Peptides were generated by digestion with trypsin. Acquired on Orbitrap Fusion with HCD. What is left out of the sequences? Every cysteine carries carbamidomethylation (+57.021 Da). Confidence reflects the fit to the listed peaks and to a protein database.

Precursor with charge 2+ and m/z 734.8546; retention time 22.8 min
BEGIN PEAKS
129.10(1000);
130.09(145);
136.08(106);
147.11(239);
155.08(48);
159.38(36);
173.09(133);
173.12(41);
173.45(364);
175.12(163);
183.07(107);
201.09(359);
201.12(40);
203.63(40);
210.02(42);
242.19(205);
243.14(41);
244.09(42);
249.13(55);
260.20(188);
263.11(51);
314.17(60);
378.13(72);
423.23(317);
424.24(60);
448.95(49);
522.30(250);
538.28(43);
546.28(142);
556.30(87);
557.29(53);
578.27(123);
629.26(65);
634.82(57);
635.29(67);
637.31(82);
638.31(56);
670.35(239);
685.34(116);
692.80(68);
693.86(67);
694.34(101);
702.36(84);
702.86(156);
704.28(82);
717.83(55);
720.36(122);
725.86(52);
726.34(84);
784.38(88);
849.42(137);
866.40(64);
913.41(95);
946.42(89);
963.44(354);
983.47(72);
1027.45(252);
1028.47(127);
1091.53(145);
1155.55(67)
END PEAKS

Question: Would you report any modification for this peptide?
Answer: Yes, the peptide carries oxidation on M7 and dioxidation on M10.

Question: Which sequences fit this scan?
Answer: EALKNEM[Oxidation]DVM[Dioxidation]IK
Confidence in the match: 90%
Other contenders: n/a

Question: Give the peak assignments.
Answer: 129.10 y1-H2O, 130.09 y1-NH3, 147.11 y1, 173.09 a2, 183.07 b2-H2O, 201.09 b2, 242.19 y2-H2O, 244.09 internal-NE, 260.20 y2, 263.11 internal-VM[Dioxidation], 314.17 b3, 378.13 internal-DVM[Dioxidation], 423.23 y3, 522.30 y4, 546.28 y9-CH4SO^2, 556.30 b5, 578.27 y9^2, 634.82 y10^2, 637.31 y5, 670.35 y11^2, 685.34 b6, 702.86 precursor-CH4SO^2, 720.36 y6-CH4SO, 725.86 precursor-H2O^2, 726.34 precursor-NH3^2, 913.41 y7, 963.44 y8-CH4SO, 1027.45 y8, 1028.47 b9-H2O, 1155.55 y9

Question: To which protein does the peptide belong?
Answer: Inositol monophosphatase 1 (Impa1, O55023), residues 25 to 36.

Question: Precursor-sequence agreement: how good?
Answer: The mass error is -0.2 ppm, as the calculated m/z is 734.8547.